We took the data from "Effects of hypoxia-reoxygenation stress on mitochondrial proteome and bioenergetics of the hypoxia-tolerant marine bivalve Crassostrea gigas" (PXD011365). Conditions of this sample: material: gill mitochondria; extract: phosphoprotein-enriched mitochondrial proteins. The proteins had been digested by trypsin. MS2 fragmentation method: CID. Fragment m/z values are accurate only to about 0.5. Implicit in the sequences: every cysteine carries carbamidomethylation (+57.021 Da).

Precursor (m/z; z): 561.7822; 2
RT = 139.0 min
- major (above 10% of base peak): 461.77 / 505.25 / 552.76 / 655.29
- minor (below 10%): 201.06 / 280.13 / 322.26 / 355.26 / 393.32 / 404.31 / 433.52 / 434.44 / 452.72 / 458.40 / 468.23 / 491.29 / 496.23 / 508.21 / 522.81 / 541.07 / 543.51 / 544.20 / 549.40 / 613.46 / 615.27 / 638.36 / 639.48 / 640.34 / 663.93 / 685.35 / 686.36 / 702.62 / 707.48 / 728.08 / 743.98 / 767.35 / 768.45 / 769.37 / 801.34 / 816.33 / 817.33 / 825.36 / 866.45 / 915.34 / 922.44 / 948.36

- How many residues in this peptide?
  Number of residues: 10.

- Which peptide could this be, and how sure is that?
  [Acetyl]-ASPGLFDAFR (prob. 99%)

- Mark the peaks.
  y2+	322.26
b4+	355.26
y8++	461.77
b5+	468.23
y4-NH3+	491.29
y9++	505.25
y4+	508.21
precursor-H2O++	552.76
b6+	615.27
y5-NH3+	638.36
y5-NH3+ M+1	639.48
y5+	655.29
y6+	768.45
y6+ M+1	769.37
b8+	801.34
y7+	825.36
y8+	922.44

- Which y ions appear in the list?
  y2, y4, y5, y6, y7, y8 and y9.

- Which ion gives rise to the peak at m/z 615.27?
  The peak at m/z 615.27 is assigned to b6+, which represents the first 6 residues (ASPGLF), charge 1+.

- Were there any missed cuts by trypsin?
  Zero missed sites.